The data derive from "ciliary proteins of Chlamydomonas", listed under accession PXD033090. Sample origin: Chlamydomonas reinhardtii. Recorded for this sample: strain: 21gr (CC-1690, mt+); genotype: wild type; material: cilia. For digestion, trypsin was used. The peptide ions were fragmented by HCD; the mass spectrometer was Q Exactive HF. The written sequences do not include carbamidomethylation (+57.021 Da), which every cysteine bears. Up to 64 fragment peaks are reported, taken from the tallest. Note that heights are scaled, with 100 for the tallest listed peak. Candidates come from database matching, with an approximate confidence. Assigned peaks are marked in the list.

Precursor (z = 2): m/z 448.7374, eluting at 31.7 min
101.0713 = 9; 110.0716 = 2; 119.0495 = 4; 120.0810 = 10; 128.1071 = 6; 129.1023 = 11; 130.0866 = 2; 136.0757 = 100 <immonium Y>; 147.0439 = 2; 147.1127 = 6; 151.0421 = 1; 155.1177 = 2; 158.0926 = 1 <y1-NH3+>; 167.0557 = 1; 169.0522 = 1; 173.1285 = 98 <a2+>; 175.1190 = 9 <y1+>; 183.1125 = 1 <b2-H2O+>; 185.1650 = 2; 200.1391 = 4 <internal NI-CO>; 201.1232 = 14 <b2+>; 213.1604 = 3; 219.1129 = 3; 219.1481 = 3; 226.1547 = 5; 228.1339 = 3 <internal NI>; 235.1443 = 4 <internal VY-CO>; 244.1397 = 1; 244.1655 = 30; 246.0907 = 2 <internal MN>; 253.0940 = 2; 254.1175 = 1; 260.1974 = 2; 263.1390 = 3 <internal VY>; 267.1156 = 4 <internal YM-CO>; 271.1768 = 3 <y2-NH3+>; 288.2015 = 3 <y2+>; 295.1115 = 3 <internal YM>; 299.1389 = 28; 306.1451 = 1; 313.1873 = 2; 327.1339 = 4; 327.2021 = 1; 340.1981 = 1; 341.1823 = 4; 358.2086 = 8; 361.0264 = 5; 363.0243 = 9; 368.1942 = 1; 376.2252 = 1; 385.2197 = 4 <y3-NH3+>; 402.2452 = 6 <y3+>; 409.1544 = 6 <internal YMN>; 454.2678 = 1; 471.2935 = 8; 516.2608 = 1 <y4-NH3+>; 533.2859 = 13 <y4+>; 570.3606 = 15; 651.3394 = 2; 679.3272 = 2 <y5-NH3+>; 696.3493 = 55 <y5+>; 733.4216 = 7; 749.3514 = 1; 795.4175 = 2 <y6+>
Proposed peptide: TVYMNIR [confident, 99%]
Calculated mass: 895.4586 Da
Explained intensity: 62%
Bonds covered: 6 of 6
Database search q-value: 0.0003
Protein match: Calcium-transporting ATPase (CHLRE_02g145100v5, A0A2K3E3U6)
Residues: 733-739
Precursor neutral mass: 895.460 Da
Order taken from the database: none
Likely also present: YYVLNPK (2+), giving y1+ 147.1127, y2+ 244.1655, b2+ 327.1339, y3+ 358.2086, y4+ 471.2935, y5+ 570.3606, y6+ 733.4216